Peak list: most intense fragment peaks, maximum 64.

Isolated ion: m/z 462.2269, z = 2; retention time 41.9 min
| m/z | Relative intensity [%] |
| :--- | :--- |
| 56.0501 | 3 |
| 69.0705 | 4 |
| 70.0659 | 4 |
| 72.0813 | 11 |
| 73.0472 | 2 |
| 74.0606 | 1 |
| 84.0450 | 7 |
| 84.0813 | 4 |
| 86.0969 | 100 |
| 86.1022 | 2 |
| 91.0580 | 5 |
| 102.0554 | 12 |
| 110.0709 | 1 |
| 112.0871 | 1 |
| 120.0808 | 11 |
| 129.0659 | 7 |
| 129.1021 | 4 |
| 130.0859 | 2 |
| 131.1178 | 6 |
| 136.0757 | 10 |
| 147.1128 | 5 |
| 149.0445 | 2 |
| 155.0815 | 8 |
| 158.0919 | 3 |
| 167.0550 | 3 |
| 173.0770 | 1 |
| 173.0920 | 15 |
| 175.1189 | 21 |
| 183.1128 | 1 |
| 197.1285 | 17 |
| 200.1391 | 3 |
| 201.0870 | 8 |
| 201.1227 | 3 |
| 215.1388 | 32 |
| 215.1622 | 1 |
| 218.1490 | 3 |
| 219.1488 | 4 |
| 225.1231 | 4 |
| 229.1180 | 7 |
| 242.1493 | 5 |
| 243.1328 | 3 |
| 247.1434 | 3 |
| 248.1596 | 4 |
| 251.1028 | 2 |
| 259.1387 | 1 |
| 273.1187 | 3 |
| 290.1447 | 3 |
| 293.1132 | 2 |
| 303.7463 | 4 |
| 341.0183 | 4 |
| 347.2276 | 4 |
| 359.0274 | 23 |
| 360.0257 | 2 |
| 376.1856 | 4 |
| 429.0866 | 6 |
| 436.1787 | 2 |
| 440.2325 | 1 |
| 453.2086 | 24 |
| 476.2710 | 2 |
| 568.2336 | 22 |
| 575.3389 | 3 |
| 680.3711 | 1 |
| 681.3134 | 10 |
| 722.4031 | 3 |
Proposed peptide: EIIDYDR, probability 99%
Modified residues: none; Formula: C40H62N10O15; Matched intensity: 55%; Bonds covered: 5 of 6; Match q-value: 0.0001; Protein: Type I restriction enzyme endonuclease subunit (R53137_KAKDMLNK_01138, A0ABM9MXR0); Position in protein: 861-867; Order taken from the database: E1-I2
Labelled peaks: 175.1189 -> y_1+; 290.1447 -> y_2+; 453.2086 -> y_3+; 568.2336 -> y_4+; 681.3134 -> y_5+; 243.1328 -> b_2+; 158.0919 -> y_1-NH3+; 273.1187 -> y_2-NH3+; 436.1787 -> y_3-NH3+; 225.1231 -> b_2-H2O+; 102.0554 -> a_1+; 215.1388 -> a_2+; 201.1227 -> internal ID-CO; 229.1180 -> internal ID; 84.0450 -> imm. E-H2O; 86.0969 -> imm. L/I; 112.0871 -> imm. R-NH3; 136.0757 -> imm. Y

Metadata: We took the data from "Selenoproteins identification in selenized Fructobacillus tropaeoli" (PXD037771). The origin of the sample is Fructobacillus tropaeoli. Sample conditions: strain: CRL 2034; material: cell-free extract; medium: MRSf; time: 24 h growth; extract: size-exclusion chromatography selenium peak fraction, trypsin digest. Digestion protease: trypsin. MS/MS on Q Exactive HF, fragmentation by HCD.